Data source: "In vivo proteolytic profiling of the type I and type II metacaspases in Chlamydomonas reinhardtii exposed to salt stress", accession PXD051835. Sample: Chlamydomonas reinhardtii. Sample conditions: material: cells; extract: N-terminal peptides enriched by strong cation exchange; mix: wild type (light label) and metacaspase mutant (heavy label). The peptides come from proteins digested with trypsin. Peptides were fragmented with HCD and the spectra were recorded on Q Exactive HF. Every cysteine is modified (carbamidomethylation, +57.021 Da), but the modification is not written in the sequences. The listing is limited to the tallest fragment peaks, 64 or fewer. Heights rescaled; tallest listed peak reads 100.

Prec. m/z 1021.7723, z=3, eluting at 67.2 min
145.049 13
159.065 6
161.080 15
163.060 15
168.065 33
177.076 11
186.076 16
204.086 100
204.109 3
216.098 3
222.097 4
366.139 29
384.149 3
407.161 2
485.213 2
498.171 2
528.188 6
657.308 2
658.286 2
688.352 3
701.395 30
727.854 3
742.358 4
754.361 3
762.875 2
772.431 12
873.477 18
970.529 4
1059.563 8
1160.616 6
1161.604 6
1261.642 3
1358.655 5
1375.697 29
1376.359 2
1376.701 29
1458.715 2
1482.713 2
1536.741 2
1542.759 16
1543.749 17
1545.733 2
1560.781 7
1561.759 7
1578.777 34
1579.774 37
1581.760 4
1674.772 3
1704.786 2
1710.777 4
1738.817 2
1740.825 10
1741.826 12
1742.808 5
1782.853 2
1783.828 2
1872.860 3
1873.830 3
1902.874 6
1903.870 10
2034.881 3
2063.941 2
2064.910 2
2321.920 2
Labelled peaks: {"y(7)": 701.395, "y(8) +A": 772.431, "y(9) +T": 873.477, "y(10) +W": 1059.563, "y(11) +T": 1160.616, "y(12) +T": 1261.642, "b(2) +NT": 216.098, "b(4)-H2O": 485.213, "b(6)-NH3": 658.286, "oxonium HexNAc-2H2O": 168.065, "oxonium HexNAc-H2O": 186.076, "oxonium HexNAc": 204.086, "oxonium HexHexNAc": 366.139, "oxonium Hex2HexNAc": 528.188, "Y0^2": 688.352, "Y0": 1375.697, "Y1": 1578.777, "Y0 M+1": 1376.701, "Y1 M+1": 1579.774}
Candidates:
1. NTTWTAPAGTTVR, glycosylated (about 1687 Da of glycan, composition uncertain), taking the precursor as the M+1 isotope peak (confidence 90%)
Measured neutral mass: 3062.295 Da